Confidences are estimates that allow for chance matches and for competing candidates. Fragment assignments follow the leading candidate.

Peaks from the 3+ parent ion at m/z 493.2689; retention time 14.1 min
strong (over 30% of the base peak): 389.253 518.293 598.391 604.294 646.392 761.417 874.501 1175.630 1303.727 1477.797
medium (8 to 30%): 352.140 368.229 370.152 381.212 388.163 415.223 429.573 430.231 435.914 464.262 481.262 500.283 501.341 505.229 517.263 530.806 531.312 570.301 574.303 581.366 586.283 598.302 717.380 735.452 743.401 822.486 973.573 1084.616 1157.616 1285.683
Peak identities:
389.253  y_3+ +TIR
518.293  y_4+ +E
646.392  y_5+ +K
761.417  y_6+ +D
381.212  y_6++
874.501  y_7+ +I
973.573  y_8+ +V
530.806  y_9++ +S
1175.630  y_10+ +N[+0.9840]
1303.727  y_11+ +K
505.229  b_5+
604.294  b_6+ +V
717.380  b_7+ +I
500.283  y_4-H2O+
743.401  y_6-H2O+
1157.616  y_10-H2O+
586.283  b_6-H2O+
1477.797  p+
415.223  internal N[+0.9840]SVI
430.231  internal KN[+0.9840]SV
531.312  y_9++ isotope
Top candidate: SSKN[+0.9840]SVIDKETIR
Conf.: 0.98
PTMs: deamidation on N4; Error: +4.4 ppm; Share of listed intensity explained: 70%; Bonds covered: 9 of 12; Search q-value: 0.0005; Protein's organism: Brucella abortus; Order not shown by the fragments: T11-R13

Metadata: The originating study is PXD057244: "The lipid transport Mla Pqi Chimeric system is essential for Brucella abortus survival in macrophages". Species sampled: Brucella abortus. enzyme=trypsin. The spectra were recorded on timsTOF Pro.